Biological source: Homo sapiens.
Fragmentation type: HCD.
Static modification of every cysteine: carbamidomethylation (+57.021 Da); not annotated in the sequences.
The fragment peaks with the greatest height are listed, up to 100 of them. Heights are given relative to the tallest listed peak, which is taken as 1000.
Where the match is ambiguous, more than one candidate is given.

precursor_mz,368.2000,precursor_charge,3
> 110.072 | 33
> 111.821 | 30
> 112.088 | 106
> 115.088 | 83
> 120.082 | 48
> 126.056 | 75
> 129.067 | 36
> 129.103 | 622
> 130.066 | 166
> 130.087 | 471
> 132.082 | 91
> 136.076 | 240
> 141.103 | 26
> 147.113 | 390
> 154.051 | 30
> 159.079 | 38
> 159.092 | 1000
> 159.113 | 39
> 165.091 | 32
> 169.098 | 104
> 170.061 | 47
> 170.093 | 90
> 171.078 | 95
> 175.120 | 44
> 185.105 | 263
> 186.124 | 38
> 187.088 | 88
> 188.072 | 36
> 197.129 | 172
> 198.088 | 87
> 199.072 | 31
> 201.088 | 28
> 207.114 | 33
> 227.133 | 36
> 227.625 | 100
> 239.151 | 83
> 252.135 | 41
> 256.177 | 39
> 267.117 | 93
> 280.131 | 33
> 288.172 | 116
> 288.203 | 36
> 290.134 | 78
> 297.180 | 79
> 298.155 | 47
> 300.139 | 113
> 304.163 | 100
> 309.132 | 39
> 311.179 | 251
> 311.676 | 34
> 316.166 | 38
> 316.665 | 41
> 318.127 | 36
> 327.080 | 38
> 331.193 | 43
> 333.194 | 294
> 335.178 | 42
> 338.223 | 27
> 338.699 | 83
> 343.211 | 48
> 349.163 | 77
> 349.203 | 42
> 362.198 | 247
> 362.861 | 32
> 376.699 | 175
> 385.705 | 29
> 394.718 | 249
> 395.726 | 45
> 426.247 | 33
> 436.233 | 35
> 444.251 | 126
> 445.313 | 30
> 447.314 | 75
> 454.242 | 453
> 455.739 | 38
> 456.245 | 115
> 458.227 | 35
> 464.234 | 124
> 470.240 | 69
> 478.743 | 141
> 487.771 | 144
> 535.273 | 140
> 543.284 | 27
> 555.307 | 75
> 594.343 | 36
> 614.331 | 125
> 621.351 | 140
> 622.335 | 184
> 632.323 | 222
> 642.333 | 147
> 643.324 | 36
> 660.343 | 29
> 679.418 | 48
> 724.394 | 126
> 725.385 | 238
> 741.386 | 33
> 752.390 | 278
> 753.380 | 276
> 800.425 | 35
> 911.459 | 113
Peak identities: immonium R-17 at 112.088, y1-18 at 129.103, y1-17 at 130.087, int PA-28 at 141.103, y1 at 147.113, immonium W at 159.092, int PA at 169.098, b2-18 at 198.088, b2-17 at 199.072, b4-18(2+) at 227.133, b4-17(2+) at 227.625, int VR at 256.177, int MW-28 at 290.134, int PAM at 300.139, b6-18(2+) at 311.179, y2-17 at 316.166, y5(2+) at 316.665, int MW at 318.127, y2 at 333.194, int SVR at 343.211, precursor-18(3+) at 362.198, b7-18(2+) at 376.699, b7(2+) at 385.705, y6(2+) at 394.718, y7(2+) at 444.251, b4-17 at 454.242, y3 at 464.234, b8(2+) at 478.743, y8(2+) at 487.771, y4 at 535.273, b6-18 at 621.351, b6-17 at 622.335, y5 at 632.323, b7-18 at 752.390, b7-17 at 753.380
Proposed sequence: QSVRPAMWK (prob. 0.99)
Monoisotopic mass: 1101.5753 Da; Matched intensity: 60%; Bonds covered: 8 of 8